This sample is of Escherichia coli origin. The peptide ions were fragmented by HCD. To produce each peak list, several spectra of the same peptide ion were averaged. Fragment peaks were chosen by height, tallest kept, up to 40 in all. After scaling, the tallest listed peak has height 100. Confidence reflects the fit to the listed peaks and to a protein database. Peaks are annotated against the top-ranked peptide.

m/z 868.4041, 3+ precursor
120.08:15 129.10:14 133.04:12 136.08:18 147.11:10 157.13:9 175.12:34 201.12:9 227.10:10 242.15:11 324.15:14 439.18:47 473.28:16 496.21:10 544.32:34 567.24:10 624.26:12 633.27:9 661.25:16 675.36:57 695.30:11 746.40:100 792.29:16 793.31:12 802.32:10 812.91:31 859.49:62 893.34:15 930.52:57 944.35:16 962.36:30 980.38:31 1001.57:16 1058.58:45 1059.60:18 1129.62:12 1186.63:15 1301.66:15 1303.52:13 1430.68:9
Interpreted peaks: 175.12: y1+; 473.28: y4+; 544.32: y5+; 675.36: y6+; 746.40: y7+; 859.49: y8+; 930.52: y9+; 1001.57: y10+; 1058.58: y11+; 1129.62: y12+; 1186.63: y13+; 661.25: b6+; 792.29: b7+; 893.34: b8+; 980.38: b9+; 1303.52: b12+; 962.36: b9-H2O+; 793.31: b16-NH3++; 633.27: a6+; 227.10: int PE; 324.15: int PPE; 136.08: Imm-Y
Best candidate: SSDAYHMTSPPENGAGAALAMANALR
P(correct): 99%
Close rivals: none in contention
Molecular formula: C108H171N33O38S2; Bonds covered: 16 of 25; Protein match: 3-oxoacyl-[acyl-carrier-protein] synthase 2 (fabF, P0AAI5); Position in protein: 264-289; Order not fixed by the main ion series: S1-H6, P10-E12, N23-L25